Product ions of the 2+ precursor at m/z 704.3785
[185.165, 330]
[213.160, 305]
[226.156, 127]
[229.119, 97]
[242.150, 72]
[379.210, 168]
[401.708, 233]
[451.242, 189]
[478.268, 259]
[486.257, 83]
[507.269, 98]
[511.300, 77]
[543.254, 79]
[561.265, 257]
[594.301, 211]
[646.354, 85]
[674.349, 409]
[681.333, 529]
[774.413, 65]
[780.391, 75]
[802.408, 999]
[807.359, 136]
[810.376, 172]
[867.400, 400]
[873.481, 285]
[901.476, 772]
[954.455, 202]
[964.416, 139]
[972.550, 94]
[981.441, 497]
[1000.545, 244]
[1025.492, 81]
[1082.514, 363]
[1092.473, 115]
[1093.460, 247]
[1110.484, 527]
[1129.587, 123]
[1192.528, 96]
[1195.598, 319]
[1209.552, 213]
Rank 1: VILGASSGSSAPKSF
ID confidence: good, 90%
Could also be: none
Chemical formula: C62H102N16O21; Monoisotopic mass: 1406.7405 Da; Bond coverage: 6 of 14; Source protein: FRAS1-related extracellular matrix protein 2 (FREM2, Q5SZK8); Position in protein: 493-507; Observed mass: 1406.742 Da
Annotated peaks:
- 185.165: a2
- 213.160: b2
- 478.268: y4
- 780.391: y8
- 954.455: y10
- 1025.492: y11
- 1082.514: y12
- 1195.598: y13

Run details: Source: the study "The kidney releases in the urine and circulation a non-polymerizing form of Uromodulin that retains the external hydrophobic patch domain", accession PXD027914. Biological source: Homo sapiens. Sample conditions: method: Orbitrap Fusion Lumos, chymotrypsin digest, EThcD. Peptides were generated by digestion with chymotrypsin. The experiment used HCD for fragmentation.